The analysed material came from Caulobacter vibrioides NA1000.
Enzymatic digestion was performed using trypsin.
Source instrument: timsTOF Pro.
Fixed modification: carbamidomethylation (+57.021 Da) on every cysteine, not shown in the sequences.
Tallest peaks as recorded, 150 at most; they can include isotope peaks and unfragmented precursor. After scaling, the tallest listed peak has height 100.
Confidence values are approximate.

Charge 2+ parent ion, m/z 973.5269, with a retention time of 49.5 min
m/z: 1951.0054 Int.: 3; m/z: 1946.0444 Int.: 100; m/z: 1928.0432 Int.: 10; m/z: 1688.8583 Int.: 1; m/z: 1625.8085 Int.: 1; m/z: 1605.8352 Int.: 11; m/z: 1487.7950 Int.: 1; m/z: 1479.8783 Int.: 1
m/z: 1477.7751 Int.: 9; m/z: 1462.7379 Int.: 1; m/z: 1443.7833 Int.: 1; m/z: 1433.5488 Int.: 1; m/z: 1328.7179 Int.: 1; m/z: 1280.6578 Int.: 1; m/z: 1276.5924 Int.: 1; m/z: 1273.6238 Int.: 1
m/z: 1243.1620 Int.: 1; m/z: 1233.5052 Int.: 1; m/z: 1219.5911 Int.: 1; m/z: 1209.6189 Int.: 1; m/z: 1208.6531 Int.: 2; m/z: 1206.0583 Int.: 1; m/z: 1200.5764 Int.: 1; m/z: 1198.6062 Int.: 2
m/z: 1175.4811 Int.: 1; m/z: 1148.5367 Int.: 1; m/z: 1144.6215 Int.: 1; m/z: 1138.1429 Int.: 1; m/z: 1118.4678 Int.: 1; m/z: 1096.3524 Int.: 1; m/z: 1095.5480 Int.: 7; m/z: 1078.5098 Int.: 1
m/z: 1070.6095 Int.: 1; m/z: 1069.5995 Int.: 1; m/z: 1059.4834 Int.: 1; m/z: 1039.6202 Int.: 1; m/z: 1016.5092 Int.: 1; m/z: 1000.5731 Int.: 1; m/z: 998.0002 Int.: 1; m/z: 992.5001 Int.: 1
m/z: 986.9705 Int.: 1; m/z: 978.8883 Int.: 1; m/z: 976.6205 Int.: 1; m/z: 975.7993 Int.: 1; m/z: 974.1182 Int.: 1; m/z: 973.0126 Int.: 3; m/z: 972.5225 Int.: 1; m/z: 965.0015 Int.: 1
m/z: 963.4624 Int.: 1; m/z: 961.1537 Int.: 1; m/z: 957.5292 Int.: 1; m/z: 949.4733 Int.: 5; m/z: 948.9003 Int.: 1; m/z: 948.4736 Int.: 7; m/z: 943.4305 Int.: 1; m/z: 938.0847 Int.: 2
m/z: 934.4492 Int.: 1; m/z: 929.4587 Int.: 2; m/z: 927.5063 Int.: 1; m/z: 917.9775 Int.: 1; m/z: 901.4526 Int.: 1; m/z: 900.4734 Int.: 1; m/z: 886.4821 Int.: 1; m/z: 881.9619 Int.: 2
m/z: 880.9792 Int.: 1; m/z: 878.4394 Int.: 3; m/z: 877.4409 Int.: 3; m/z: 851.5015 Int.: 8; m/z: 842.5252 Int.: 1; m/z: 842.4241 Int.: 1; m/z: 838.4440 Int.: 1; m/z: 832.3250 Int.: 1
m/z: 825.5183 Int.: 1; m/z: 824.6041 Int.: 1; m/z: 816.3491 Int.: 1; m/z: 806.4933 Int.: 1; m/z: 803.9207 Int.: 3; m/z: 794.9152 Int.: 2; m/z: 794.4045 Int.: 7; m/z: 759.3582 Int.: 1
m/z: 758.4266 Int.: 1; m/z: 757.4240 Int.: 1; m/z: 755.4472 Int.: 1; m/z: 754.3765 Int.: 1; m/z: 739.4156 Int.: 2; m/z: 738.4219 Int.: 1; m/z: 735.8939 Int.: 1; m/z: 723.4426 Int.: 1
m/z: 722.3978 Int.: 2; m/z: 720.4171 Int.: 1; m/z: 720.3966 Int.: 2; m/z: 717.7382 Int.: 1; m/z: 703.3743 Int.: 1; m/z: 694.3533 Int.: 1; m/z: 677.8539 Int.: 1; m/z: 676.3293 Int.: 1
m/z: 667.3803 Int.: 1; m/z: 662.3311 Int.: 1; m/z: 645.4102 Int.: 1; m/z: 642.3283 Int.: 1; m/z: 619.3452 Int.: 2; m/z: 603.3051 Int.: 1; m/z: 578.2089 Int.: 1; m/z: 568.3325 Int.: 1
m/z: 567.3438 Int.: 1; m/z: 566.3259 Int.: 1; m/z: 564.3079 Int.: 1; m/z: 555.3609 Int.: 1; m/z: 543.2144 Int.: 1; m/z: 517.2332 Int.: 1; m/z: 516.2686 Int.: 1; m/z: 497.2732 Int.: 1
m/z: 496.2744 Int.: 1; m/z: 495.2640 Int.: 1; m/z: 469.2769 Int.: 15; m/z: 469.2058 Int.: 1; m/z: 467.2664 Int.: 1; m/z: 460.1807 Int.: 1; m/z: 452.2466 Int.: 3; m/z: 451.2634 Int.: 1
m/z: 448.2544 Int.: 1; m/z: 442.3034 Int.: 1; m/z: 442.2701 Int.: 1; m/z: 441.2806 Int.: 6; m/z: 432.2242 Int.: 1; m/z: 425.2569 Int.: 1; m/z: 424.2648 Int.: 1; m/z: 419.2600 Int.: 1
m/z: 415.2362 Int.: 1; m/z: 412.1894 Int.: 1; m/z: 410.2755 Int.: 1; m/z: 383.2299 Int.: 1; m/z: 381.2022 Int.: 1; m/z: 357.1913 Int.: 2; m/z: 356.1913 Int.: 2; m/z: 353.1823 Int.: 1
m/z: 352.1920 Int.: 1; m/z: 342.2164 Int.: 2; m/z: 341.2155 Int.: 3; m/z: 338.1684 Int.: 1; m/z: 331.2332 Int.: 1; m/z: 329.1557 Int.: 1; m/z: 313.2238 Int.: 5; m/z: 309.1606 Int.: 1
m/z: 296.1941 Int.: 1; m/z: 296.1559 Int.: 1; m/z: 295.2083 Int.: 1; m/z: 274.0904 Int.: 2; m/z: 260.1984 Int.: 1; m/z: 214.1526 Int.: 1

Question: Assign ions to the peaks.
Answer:
y2 260.20
y3 331.23
y8 877.44
y9 948.47
y10 1095.55
y11 1208.65
y14 1477.78
y15 1605.84
b4 341.22
b5 469.28
b6 566.33
b7 667.38
b8 738.42
b9 851.50
b11 1069.60
b13 1328.72
y3-H2O 313.22
y4-H2O 442.27
y10-NH3 1078.51
y15-H2O++ 794.40
b5-H2O 451.26
b5-NH3 452.25
b8-H2O 720.40
a3 214.15
a5 441.28
precursor-NH3++ 965.00
precursor 1946.04
internal AGVQ 356.19
internal PTAL 383.23
y8 isotope 878.44
y9 isotope 949.47
b11 isotope 1070.61

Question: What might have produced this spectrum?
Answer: LAGVQPTALFAMQSAEAIK [0.99]

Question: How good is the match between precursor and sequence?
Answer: Theoretical m/z 973.5244; mass error +2.5 ppm.

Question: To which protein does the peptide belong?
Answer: N-succinylarginine dihydrolase 1 (astB1, Q9AAL4), residues 217 to 235.

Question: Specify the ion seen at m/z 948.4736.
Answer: It is y9 at m/z 948.4736: the last 9 residues (AMQSAEAIK), charge 1+.

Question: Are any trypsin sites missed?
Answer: No missed cleavages.